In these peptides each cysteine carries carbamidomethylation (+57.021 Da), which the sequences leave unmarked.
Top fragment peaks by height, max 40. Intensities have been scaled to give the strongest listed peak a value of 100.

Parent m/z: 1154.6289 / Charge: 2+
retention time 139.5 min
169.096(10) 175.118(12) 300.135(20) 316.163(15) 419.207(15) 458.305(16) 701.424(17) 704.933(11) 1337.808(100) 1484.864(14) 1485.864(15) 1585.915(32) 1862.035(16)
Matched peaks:
- y1+ +R, 175.118
- y4+ +GII, 458.305
- y6+ +KD, 701.424
- y12+, 1337.808
- y13+ +F, 1484.864
- y14+ +T, 1585.915
- y16+ +FE, 1862.035
- b3+ +MPA, 300.135
- int(PA), 169.096
- int(PAF), 316.163
- y13+ iso1, 1485.864
Best hit: MPAFFETFPVILVDKDGIIR
Probability: 0.90
Other candidates: none found
Molecular formula: C110H170N24O28S | Calculated monoisotopic mass: 2307.2337 Da | Precursor error: +4.1 ppm | Backbone bonds with an ion: 8 of 19 | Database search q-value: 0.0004 | Order not fixed by the main ion series: M1-A3, F5-E6, P9-D14, K15-D16, G17-I19

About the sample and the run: The digest was prepared with trypsin. Acquired on Q Exactive.